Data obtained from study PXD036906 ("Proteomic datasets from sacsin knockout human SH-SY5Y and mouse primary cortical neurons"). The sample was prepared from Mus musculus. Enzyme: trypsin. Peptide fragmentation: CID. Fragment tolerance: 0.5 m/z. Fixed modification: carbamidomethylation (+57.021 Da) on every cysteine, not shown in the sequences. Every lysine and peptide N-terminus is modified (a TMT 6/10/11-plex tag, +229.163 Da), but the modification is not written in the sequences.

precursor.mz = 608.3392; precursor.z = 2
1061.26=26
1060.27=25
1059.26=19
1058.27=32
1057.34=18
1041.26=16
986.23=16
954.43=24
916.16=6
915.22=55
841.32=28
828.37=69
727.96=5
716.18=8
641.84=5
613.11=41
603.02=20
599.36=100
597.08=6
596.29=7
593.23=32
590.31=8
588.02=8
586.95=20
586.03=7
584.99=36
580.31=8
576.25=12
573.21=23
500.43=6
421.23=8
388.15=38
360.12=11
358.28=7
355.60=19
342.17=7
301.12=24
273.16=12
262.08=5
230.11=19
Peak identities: p-H2O^2+ (599.36), y7 (828.37), y8 (915.22), b4 (613.11), b2 (388.15), b6 (841.32), b7 (954.43), b1 (301.12), a1 (273.16), a2 (360.12), b4-NH3 (596.29), y8 isotope (916.16), y2 (262.08)
Plausible peptides: {"ASPQPMISR": 0.99}
Modifications: only the fixed ones
Precursor mass error: -0.5 ppm
Explained intensity: 50%
Cleavages seen: 5 of 8
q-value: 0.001
Protein match: SLAIN motif-containing protein 2 (Slain2, Q8CI08)
Taxon: Mus musculus
Observed mass: 1214.664 Da